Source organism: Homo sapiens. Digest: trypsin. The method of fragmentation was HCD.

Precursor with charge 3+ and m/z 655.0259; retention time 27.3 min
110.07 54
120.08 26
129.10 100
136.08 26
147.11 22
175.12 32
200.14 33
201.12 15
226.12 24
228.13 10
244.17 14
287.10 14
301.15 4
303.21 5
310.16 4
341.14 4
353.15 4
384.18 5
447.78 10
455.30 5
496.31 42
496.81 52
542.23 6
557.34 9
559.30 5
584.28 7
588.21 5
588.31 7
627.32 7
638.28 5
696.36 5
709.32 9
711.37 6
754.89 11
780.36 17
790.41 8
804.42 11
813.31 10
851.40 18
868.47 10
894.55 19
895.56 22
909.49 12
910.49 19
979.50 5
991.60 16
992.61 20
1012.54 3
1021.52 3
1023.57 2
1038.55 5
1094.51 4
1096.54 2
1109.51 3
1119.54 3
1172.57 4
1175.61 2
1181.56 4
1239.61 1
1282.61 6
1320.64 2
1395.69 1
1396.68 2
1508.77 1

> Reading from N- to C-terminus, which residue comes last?
R, arginine.

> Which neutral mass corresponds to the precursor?
1962.056 Da = 3 × (m/z − 1.00728).

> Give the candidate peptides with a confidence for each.
NIKVLLTSDKAAANFSDR
Estimated confidence: secure, 99%
Could also be: none

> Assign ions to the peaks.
[(175.12, "y1"), (709.32, "y6"), (780.36, "y7"), (851.40, "y8"), (979.50, "y9"), (1181.56, "y11"), (1282.61, "y12"), (1395.69, "y13"), (1508.77, "y14"), (754.89, "y14^2"), (804.42, "y15^2"), (868.47, "y16^2"), (228.13, "b2"), (455.30, "b4"), (200.14, "a2"), (120.08, "imm. F")]

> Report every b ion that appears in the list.
b2 and b4.